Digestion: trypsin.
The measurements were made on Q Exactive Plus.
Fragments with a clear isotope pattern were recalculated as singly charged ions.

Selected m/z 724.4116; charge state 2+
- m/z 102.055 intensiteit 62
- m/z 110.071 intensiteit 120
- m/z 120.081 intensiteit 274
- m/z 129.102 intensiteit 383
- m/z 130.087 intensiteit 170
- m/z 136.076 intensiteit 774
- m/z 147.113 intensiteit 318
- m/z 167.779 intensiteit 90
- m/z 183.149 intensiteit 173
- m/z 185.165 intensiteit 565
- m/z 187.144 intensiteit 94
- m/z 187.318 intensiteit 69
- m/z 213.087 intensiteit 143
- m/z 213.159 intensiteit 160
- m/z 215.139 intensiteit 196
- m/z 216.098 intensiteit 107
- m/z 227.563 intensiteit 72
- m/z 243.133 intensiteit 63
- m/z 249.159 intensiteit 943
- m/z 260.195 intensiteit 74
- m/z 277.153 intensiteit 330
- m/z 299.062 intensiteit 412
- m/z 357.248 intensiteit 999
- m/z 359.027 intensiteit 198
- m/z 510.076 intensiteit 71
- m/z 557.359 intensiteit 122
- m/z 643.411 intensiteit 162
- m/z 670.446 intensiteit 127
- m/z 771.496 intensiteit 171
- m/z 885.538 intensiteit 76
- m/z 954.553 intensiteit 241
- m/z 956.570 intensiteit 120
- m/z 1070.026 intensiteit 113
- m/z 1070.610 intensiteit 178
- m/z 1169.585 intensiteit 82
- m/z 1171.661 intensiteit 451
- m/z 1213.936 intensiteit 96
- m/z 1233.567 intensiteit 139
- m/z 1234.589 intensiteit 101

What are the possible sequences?
YLTNANTISIPLK (confident, 99%)

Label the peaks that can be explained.
129.102 (y_1-18); 130.087 (y_1-17); 136.076 (imm. Y); 147.113 (y_1); 187.144 (LT-28 internal); 215.139 (LT internal); 216.098 (TN internal); 249.159 (a_2); 260.195 (y_2); 277.153 (b_2); 357.248 (y_3); 557.359 (y_5); 670.446 (y_6); 771.496 (y_7); 885.538 (y_8); 956.570 (y_9); 1070.610 (y_10); 1171.661 (y_11)

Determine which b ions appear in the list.
b2.